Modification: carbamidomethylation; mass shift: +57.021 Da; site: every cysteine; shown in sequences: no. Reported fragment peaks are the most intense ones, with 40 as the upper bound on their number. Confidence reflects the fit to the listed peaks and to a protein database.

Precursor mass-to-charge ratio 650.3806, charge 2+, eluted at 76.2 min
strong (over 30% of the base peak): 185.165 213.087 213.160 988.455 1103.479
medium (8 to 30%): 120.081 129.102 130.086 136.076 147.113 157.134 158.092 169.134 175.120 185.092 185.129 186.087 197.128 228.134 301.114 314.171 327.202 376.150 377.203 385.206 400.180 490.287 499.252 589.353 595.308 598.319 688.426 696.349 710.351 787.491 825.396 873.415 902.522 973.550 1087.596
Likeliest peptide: VLNADVVVITEK - 99%
Formula: C58H102N14O19
Monoisotopic mass: 1298.7446 Da
Error: +1.6 ppm
Precursor neutral mass: 1298.747 Da
Residues whose order the peaks leave open: V1-L2, T10-E11
Fragment assignments:
  147.113 y1
  377.203 y3
  490.287 y4
  589.353 y5
  688.426 y6
  787.491 y7
  902.522 y8
  973.550 y9
  1087.596 y10
  213.160 b2
  327.202 b3
  129.102 y1-H2O
  130.086 y1-NH3
  595.308 b6-NH3
  185.165 a2
  158.092 internal NA-CO
  186.087 internal NA
  228.134 internal LN
  301.114 internal NAD
  314.171 internal DVV
  385.206 internal ADVV
  400.180 internal NADV

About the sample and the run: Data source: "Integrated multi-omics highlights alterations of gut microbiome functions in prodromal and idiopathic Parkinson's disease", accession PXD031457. The sample: organism: human gut metagenome; material: feces. Digestion of the proteins employed trypsin. Mass spectrometer used: Q Exactive HF.